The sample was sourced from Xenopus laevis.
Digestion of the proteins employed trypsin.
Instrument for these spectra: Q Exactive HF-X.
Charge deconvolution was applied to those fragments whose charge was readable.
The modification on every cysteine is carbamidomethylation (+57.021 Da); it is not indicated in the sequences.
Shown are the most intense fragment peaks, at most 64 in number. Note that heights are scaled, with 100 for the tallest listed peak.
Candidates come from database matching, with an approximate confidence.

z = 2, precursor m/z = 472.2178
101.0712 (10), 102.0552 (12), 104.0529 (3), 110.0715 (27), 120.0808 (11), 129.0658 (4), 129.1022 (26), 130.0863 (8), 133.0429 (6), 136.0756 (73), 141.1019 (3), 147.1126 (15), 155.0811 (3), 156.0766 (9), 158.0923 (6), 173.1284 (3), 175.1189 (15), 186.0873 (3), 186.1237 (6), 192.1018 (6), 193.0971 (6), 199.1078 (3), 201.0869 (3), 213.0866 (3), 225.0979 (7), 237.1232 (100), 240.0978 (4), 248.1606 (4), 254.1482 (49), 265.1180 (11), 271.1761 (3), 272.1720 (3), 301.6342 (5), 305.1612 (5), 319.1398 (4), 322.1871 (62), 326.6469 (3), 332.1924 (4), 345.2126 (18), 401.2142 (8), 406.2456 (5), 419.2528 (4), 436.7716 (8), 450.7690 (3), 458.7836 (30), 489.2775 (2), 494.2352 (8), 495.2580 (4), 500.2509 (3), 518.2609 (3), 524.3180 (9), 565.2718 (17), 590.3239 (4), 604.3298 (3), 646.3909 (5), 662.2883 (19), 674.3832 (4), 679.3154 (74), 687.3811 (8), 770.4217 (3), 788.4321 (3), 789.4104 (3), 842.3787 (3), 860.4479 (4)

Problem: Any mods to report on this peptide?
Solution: None.

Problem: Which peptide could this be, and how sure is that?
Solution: TYNAGDFR (0.99)

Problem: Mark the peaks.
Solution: int. AG-CO 101.07 | imm(F) 120.08 | int. AG 129.07 | imm(Y) 136.08 | y1-NH3 158.09 | y1 175.12 | int. NA 186.09 | a2 237.12 | b2 265.12 | y2-NH3 305.16 | y2 322.19 | y4 494.24 | y5 565.27 | y6-NH3 662.29 | y6 679.32 | y7 842.38